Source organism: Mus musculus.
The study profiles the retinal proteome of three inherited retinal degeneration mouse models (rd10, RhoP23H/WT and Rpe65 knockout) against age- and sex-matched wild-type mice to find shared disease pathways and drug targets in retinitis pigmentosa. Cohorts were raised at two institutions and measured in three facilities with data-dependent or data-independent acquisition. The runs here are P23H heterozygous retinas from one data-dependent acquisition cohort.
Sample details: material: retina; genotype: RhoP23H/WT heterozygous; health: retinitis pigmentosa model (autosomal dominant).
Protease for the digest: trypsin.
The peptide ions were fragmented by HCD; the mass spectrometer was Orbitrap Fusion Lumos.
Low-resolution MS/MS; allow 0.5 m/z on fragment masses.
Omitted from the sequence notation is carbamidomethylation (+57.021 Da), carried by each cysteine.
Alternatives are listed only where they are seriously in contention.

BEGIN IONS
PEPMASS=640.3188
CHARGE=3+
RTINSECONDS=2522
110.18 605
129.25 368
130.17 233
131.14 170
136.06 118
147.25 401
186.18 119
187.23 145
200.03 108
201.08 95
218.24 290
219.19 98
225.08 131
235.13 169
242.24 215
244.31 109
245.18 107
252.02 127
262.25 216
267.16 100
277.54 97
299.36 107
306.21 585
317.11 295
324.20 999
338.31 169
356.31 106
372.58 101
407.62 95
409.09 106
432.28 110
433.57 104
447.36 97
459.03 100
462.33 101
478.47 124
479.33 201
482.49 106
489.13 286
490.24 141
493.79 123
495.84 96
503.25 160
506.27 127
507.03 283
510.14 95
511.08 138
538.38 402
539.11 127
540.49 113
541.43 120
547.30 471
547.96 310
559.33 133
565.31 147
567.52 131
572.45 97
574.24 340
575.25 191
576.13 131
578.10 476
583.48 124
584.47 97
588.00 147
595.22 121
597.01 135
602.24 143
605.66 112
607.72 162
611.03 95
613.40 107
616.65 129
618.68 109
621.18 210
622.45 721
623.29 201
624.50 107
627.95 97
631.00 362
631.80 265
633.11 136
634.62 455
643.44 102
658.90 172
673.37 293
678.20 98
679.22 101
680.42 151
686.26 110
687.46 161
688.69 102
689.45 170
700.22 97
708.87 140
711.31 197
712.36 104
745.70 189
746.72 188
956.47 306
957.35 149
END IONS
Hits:
#1 ADLQNHLDTAQHALQDK at M+1 (40%)
#2 ADLQN(+0.98)HLDTAQHALQDK (20%)
#3 ADLQ(+0.98)NHLDTAQHALQDK (15%)
#4 ADLQNHLDTAQ(+0.98)HALQDK (15%)
Protein match: Early endosome antigen 1 (Eea1, Q8BL66)
Observed mass: 1917.935 Da (M+1 peak)
Assigned peaks (best match):
imm H 110.18
y1-H2O 129.25
y1 147.25
b2 187.23
y2 262.25
y4 503.25
y9++ 506.27
b10++ or y14+++ 540.49
y5 574.24
y15+++ 578.10
y6 711.31
y6 isotope 712.36